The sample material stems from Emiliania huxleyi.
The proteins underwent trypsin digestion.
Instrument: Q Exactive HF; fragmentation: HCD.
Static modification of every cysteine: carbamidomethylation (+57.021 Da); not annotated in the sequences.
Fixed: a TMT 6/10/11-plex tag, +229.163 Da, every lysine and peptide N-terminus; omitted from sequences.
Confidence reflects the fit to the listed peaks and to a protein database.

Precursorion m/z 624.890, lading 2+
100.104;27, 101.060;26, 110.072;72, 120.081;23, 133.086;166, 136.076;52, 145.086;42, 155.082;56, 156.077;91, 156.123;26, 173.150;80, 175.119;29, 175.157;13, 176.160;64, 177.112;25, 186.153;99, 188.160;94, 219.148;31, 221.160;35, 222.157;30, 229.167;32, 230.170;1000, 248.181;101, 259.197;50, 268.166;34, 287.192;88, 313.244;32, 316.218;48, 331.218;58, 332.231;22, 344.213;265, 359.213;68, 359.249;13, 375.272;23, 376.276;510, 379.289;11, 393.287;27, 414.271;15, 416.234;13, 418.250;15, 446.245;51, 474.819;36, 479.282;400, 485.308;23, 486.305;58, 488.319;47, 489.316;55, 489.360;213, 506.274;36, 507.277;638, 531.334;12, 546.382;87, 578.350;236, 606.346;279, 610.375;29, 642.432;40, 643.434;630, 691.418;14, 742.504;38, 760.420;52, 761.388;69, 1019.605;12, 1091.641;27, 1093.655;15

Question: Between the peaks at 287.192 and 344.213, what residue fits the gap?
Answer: The gap equals 57.021 and corresponds to glycine (G), which has a residue mass of 57.021.

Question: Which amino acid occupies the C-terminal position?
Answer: K (lysine).

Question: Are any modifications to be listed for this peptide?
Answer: None to report.

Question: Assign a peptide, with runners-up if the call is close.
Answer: GGYVPGIK, probability 99%

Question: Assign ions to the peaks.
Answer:
mz,ion
136.076,immonium Y
155.082,internal-PG
230.170,intact tag
259.197,a1
268.166,internal-PGI
287.192,b1
316.218,a2
344.213,b2
359.249,y1-NH3
376.276,y1
479.282,a3
489.360,y2
507.277,b3
546.382,y3
578.350,a4
606.346,b4
643.434,y4
742.504,y5
760.420,b6

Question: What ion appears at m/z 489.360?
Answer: m/z 489.360 = y2; the last 2 residues (IK), charge 1+.

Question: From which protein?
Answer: Pyruvate dehydrogenase E1 component subunit alpha (EMIHUDRAFT_359239, R1BDS5), residues 222 to 229.

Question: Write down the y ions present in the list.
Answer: y1, y2, y3, y4 and y5.